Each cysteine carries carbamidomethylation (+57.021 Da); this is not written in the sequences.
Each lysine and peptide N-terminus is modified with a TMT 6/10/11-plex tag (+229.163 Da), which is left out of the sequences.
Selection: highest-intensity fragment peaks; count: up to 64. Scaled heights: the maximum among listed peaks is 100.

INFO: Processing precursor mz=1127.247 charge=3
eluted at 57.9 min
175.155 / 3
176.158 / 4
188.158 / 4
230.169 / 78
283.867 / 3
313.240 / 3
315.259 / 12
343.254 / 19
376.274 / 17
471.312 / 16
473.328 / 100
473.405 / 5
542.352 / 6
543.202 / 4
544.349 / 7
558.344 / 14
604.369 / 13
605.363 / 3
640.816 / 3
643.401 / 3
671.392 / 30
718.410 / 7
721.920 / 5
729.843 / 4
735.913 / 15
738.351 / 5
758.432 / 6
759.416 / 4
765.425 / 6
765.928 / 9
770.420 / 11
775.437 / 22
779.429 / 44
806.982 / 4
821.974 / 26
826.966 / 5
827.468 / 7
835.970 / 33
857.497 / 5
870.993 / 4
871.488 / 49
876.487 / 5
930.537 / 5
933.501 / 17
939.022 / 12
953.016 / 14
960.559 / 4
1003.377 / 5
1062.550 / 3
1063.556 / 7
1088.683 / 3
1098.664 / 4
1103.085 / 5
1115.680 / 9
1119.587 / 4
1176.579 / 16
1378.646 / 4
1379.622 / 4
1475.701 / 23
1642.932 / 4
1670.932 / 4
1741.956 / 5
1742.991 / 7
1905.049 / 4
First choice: LQAESKPEESLAYPSDGGEGTGNMPK, 99%
Mods: only the fixed ones
Chemical formula: C137[13C]12H238N33[15N]3O50S
Intensity explained: 79%
Bond coverage: 20 of 25
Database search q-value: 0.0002
Species: Mus musculus
Precursor neutral mass: 3378.719 Da
Order not fixed by the main ion series: S5-K6, P7-E9, S15-D16
Peaks accounted for: 376.274 [y1 +K], 473.328 [y2 +P], 604.369 [y3 +M], 718.410 [y4 +N], 775.437 [y5 +G], 876.487 [y6 +T], 933.501 [y7 +G], 1062.550 [y8 +E], 1176.579 [y10 +GG], 1378.646 [y12 +SD], 1475.701 [y13 +P], 738.351 [y13 2+], 343.254 [b1 +L], 471.312 [b2 +Q], 542.352 [b3 +A], 671.392 [b4 +E], 1115.680 [b6 +SK], 558.344 [b6 2+], 735.913 [b9 2+ +PEE], 779.429 [b10 2+ +S], 1670.932 [b11 +L], 835.970 [b11 2+], 1741.956 [b12 +A], 871.488 [b12 2+], 1905.049 [b13 +Y], 953.016 [b13 2+], 729.843 [y13-NH3 2+], 1098.664 [b6-NH3], 770.420 [b10-H2O 2+], 826.966 [b11-H2O 2+], 315.259 [a1], 643.401 [a4], 1642.932 [a11], 543.202 [internal-PSDGGE], 230.169 [tag ion], 827.468 [b11-H2O 2+ iso1]

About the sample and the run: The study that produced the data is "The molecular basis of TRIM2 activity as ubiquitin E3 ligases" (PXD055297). Species in the dataset: Homo sapiens and Mus musculus. Conditions of this sample: method: TMT isobaric labelling, high pH reversed-phase fractionation, nanoLC-MS/MS DDA; fraction: fraction 10. Protease for the digest: trypsin. Method used for fragmentation: HCD.